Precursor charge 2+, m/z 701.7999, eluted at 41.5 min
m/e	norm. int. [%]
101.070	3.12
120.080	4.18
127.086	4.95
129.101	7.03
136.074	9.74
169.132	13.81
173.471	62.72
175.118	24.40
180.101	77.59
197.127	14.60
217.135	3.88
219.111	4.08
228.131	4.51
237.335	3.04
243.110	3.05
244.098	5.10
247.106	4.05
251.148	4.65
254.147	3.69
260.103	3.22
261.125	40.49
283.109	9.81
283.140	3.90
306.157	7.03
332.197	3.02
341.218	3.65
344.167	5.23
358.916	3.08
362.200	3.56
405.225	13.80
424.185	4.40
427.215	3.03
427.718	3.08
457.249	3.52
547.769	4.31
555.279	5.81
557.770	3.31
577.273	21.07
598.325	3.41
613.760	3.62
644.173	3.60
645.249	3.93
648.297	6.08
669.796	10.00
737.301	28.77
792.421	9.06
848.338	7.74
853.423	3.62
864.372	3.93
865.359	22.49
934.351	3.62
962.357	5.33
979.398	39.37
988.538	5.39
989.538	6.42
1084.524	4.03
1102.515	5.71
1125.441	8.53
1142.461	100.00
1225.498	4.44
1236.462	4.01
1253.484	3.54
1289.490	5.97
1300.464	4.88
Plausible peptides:
  IM(+15.99)YNQC(+57.02)GDVMR (almost certain)
Formula: C56H91N17O19S3
Calculated monoisotopic mass: 1401.5839 Da
Intensity explained: 52%
Measured neutral mass: 1401.585 Da
What each peak is:
- 101.07: imm Q
- 136.07: imm Y
- 175.12: y1
- 197.13: b2-64
- 261.13: b2
- 306.16: y2
- 405.23: y3
- 424.19: b3
- 577.27: y5
- 645.25: y10^2+
- 669.80: prec-64^2+
- 737.30: y6
- 848.34: y7-17
- 865.36: y7
- 979.40: y8
- 1125.44: y9-17
- 1142.46: y9
- 1225.50: y10-64
- 1289.49: y10

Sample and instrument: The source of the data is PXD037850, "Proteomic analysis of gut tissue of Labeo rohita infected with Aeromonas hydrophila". The sample analysed here came from Labeo rohita. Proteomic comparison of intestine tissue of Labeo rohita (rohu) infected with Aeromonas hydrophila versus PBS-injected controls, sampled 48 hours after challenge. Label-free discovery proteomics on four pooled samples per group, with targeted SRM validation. Sample conditions: material: intestine tissue; treatment: vehicle (PBS injection); time: 48 hours post infection. Digestion of the proteins employed trypsin. Spectra were acquired by HCD fragmentation; the instrument was Orbitrap Fusion.